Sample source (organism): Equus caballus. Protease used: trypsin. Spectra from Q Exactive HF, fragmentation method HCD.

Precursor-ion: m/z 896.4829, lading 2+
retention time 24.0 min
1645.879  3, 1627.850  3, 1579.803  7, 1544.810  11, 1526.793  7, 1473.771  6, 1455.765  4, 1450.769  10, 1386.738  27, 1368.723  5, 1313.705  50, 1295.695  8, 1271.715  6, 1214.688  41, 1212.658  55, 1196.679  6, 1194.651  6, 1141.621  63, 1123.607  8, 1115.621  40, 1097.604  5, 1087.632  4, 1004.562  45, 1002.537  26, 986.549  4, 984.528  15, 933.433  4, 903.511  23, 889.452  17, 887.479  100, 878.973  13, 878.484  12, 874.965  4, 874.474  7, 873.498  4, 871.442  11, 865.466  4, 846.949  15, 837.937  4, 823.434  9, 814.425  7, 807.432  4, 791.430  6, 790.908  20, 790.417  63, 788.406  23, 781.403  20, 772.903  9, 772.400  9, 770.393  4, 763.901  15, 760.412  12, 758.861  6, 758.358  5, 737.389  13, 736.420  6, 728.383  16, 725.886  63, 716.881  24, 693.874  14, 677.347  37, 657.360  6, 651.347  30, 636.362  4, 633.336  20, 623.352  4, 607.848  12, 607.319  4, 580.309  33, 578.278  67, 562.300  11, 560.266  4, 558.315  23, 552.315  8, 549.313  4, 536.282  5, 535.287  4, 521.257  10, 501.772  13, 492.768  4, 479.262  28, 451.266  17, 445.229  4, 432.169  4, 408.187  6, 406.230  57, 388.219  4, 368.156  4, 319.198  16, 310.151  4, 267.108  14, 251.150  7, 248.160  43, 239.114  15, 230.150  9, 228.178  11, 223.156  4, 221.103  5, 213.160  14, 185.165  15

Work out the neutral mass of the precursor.
1790.951 Da, the result of (m/z minus 1.00728) times 2.

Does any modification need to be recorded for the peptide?
None to report.

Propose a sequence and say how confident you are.
  VLEHTAHTLLVGDSATK, 99%

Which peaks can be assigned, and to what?
887.479 [precursor-H2O²⁺], 578.278 [y6], 725.886 [y14²⁺], 1141.621 [y11], 406.230 [y4], 1212.658 [y12], 1313.705 [y13], 1004.562 [y10], 248.160 [y2], 1214.688 [b11], 1115.621 [b10], 677.347 [y7], 580.309 [b5], 651.347 [b6], 479.262 [b4], 1386.738 [b13], 1002.537 [b9], 716.881 [y14-H2O²⁺], 788.406 [b7], 903.511 [y9], 558.315 [b10²⁺], 781.403 [y15-H2O²⁺], 633.336 [b6-H2O], 889.452 [b8], 451.266 [a4], 728.383 [b14-H2O²⁺], 319.198 [y3], 846.949 [y16²⁺], 185.165 [a2], 763.901 [b15-H2O²⁺], 239.114 [int(HT)], 984.528 [b9-H2O], 213.160 [b2], 267.108 [int(EH)], 693.874 [b13²⁺], 501.772 [b9²⁺], 737.389 [b14²⁺], 760.412 [a7], 607.848 [b11²⁺], 562.300 [b5-H2O], 871.442 [b8-H2O], 1544.810 [b15], 1450.769 [y14], 521.257 [y5], 772.903 [b15²⁺], 823.434 [b16²⁺], 230.150 [y2-H2O], 1295.695 [y13-H2O], 552.315 [a5], 1123.607 [y11-H2O], 1579.803 [y15], 814.425 [b16-H2O²⁺], 1526.793 [b15-H2O], 1194.651 [y12-H2O], 1196.679 [b11-H2O], 1271.715 [b12], 657.360 [y13²⁺], 1473.771 [b14], 1097.604 [b10-H2O], 1368.723 [b13-H2O], 221.103 [int(HT-H2O)], 310.151 [int(HTA)], 368.156 [int(EHT)], 560.266 [y6-H2O], 1455.765 [b14-H2O], 1087.632 [a10], 623.352 [a6], 388.219 [y4-H2O], 770.393 [b7-H2O], 492.768 [b9-H2O²⁺], 549.313 [b10-H2O²⁺], 636.362 [b12²⁺], 986.549 [y10-H2O], 445.229 [b8²⁺], 837.937 [y16-H2O²⁺], 1627.850 [b16-H2O]

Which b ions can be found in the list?
b2, b4, b5, b6, b7, b8, b9, b10, b11, b12, b13, b14, b15 and b16.